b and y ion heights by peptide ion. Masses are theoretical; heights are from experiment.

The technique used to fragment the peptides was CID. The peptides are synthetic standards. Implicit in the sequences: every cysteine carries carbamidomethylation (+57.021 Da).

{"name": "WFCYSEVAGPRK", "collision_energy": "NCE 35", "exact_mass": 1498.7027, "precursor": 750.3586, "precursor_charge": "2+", "ms2": [[334.155, 16, "b2"], [400.267, 16, "y3"], [457.288, 42, "y4"], [494.186, 26, "b3"], [503.769, 7, "y9^2+"], [528.325, 42, "y5"], [583.785, 93, "y10^2+"], [627.394, 35, "y6"], [657.249, 54, "b4"], [677.306, 12, "b11^2+"], [756.436, 9, "y7"], [843.468, 49, "y8"], [873.324, 9, "b6"], [972.392, 12, "b7"], [1006.532, 67, "y9"], [1043.429, 11, "b8"], [1100.451, 4, "b9"], [1166.562, 100, "y10"], [1313.631, 5, "y11"], [1353.604, 11, "b11"]]}

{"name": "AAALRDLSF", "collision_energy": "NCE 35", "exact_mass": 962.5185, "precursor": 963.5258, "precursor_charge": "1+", "ms2": [[327.203, 7, "b4"], [481.229, 2, "y4"], [483.304, 40, "b5"], [598.331, 100, "b6"], [637.330, 9, "y5"], [711.415, 24, "b7"], [750.414, 16, "y6"], [798.447, 84, "b8"], [821.452, 20, "y7"], [892.489, 4, "y8"]]}

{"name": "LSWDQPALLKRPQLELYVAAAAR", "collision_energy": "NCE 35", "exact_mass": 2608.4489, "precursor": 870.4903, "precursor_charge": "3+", "ms2": [[459.267, 1, "y5"], [502.230, 3, "b4"], [558.336, 2, "y6"], [602.838, 1, "y11^2+"], [630.288, 3, "b5"], [651.364, 4, "y12^2+"], [654.875, 2, "b11^2+"], [703.401, 6, "b12^2+"], [721.399, 4, "y7"], [727.341, 2, "b6"], [729.415, 14, "y13^2+"], [767.430, 2, "b13^2+"], [793.462, 12, "y14^2+"], [798.378, 5, "b7"], [834.483, 9, "y8"], [850.004, 18, "y15^2+"], [906.546, 6, "y16^2+"], [911.462, 2, "b8"], [942.065, 7, "y17^2+"], [945.036, 1, "b16^2+"], [963.526, 2, "y9"], [990.591, 100, "y18^2+"], [1024.546, 3, "b9"], [1026.568, 2, "b17^2+"], [1054.621, 23, "y19^2+"], [1076.610, 2, "y10"], [1112.134, 18, "y20^2+"], [1205.174, 6, "y21^2+"], [1218.176, 1, "b22^2+"], [1248.690, 2, "y22^2+"], [1301.721, 4, "y12"]]}

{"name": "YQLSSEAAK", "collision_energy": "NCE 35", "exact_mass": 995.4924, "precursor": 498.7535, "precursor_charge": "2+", "ms2": [[289.187, 1, "y3"], [292.129, 49, "b2"], [405.213, 11, "b3"], [417.222, 3, "y8^2+"], [492.245, 1, "b4"], [505.262, 4, "y5"], [592.294, 27, "y6"], [705.378, 100, "y7"], [708.320, 2, "b6"], [833.436, 2, "y8"], [850.394, 1, "b8"]]}

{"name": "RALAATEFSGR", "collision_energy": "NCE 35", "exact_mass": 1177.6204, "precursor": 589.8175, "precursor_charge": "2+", "ms2": [[175.119, 2, "y1"], [228.146, 2, "b2"], [232.140, 1, "y2"], [242.156, 2, "b5^2+"], [292.679, 3, "b6^2+"], [319.172, 3, "y3"], [341.230, 4, "b3"], [357.201, 4, "b7^2+"], [384.188, 9, "y7^2+"], [412.267, 8, "b4"], [419.706, 2, "y8^2+"], [430.735, 5, "b8^2+"], [466.241, 82, "y4"], [474.251, 10, "b9^2+"], [476.248, 6, "y9^2+"], [483.304, 21, "b5"], [502.762, 6, "b10^2+"], [511.767, 18, "y10^2+"], [584.352, 3, "b6"], [595.283, 2, "y5"], [696.331, 22, "y6"], [713.394, 100, "b7"], [767.368, 13, "y7"], [838.405, 15, "y8"], [860.462, 26, "b8"], [947.495, 16, "b9"], [951.489, 22, "y9"], [1004.516, 19, "b10"], [1022.527, 46, "y10"]]}

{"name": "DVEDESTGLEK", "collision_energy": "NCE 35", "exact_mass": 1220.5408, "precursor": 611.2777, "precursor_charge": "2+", "ms2": [[215.103, 24, "b2"], [276.155, 9, "y2"], [344.145, 14, "b3"], [389.239, 6, "y3"], [446.261, 18, "y4"], [459.172, 9, "b4"], [504.230, 27, "y9^2+"], [547.309, 15, "y5"], [553.764, 3, "y10^2+"], [588.215, 22, "b5"], [634.341, 36, "y6"], [675.247, 9, "b6"], [763.383, 19, "y7"], [776.294, 4, "b7"], [833.316, 3, "b8"], [878.410, 52, "y8"], [946.400, 12, "b9"], [1007.453, 100, "y9"], [1075.443, 10, "b10"]]}

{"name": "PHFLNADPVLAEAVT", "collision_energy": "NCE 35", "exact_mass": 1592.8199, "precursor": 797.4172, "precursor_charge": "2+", "ms2": [[490.251, 1, "y5"], [495.271, 2, "b4"], [496.253, 2, "b9^2+"], [552.795, 4, "b10^2+"], [588.314, 12, "b11^2+"], [603.335, 2, "y6"], [609.314, 4, "b5"], [652.835, 28, "b12^2+"], [680.352, 19, "b6"], [688.354, 100, "b13^2+"], [702.403, 8, "y7"], [737.888, 79, "b14^2+"], [991.500, 11, "b9"], [1104.584, 15, "b10"], [1175.621, 7, "b11"], [1304.663, 3, "b12"], [1375.700, 3, "b13"]]}

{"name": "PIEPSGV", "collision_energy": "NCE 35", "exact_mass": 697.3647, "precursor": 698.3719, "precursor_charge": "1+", "ms2": [[211.144, 3, "b2"], [262.140, 8, "y3"], [340.187, 20, "b3"], [359.193, 100, "y4"], [437.239, 3, "b4"], [488.235, 15, "y5"], [524.271, 7, "b5"], [581.293, 11, "b6"]]}

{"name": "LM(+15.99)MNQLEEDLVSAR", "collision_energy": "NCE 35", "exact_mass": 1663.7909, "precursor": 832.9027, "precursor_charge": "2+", "ms2": [[246.156, 3, "y2"], [261.127, 11, "b2"], [333.188, 86, "y3"], [392.167, 8, "b3"], [432.257, 34, "y4"], [506.210, 11, "b4"], [545.341, 27, "y5"], [634.269, 23, "b5"], [637.323, 3, "y11^2+"], [660.367, 36, "y6"], [702.843, 14, "y12^2+"], [747.353, 30, "b6"], [776.361, 16, "y13^2+"], [789.410, 67, "y7"], [876.395, 14, "b7"], [918.453, 100, "y8"], [1005.438, 9, "b8"], [1031.537, 75, "y9"], [1120.465, 19, "b9"], [1159.595, 28, "y10"], [1233.549, 20, "b10"], [1273.638, 38, "y11"], [1332.617, 67, "b11"], [1404.679, 77, "y12"], [1419.649, 6, "b12"], [1490.687, 8, "b13"]]}

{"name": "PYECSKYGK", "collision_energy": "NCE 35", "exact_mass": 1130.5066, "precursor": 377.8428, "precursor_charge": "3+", "ms2": [[147.113, 5, "y1"], [184.102, 2, "y3^2+"], [204.134, 2, "y2"], [248.150, 2, "y4^2+"], [261.123, 5, "b2"], [291.666, 2, "y5^2+"], [367.198, 13, "y3"], [371.681, 100, "y6^2+"], [390.166, 4, "b3"], [436.203, 19, "y7^2+"], [464.697, 8, "b7^2+"], [493.208, 12, "b8^2+"], [495.293, 6, "y4"], [517.734, 49, "y8^2+"], [550.197, 1, "b4"], [582.325, 2, "y5"], [637.229, 1, "b5"], [742.355, 3, "y6"]]}

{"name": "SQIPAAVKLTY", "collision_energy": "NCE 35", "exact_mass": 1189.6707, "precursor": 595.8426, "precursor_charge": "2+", "ms2": [[182.081, 3, "y1"], [216.098, 34, "b2"], [283.129, 4, "y2"], [312.192, 1, "y5^2+"], [329.182, 32, "b3"], [431.755, 7, "y8^2+"], [454.782, 1, "b9^2+"], [488.297, 10, "y9^2+"], [497.272, 2, "b5"], [505.306, 12, "b10^2+"], [524.308, 11, "y4"], [568.309, 5, "b6"], [623.376, 4, "y5"], [667.377, 11, "b7"], [694.413, 3, "y6"], [765.451, 2, "y7"], [795.472, 1, "b8"], [862.503, 100, "y8"], [908.556, 7, "b9"], [975.587, 8, "y9"], [1009.604, 6, "b10"]]}

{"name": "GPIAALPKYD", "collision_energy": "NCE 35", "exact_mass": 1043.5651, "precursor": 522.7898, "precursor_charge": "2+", "ms2": [[155.081, 7, "b2"], [268.166, 21, "b3"], [297.108, 15, "y2"], [318.174, 3, "y5^2+"], [339.203, 42, "b4"], [353.692, 4, "y6^2+"], [374.739, 4, "b8^2+"], [389.211, 41, "y7^2+"], [410.240, 75, "b5"], [425.203, 12, "y3"], [445.753, 15, "y8^2+"], [456.271, 66, "b9^2+"], [494.279, 41, "y9^2+"], [620.377, 8, "b7"], [635.340, 85, "y5"], [706.377, 100, "y6"], [748.472, 12, "b8"], [777.414, 79, "y7"], [890.498, 8, "y8"], [911.535, 22, "b9"]]}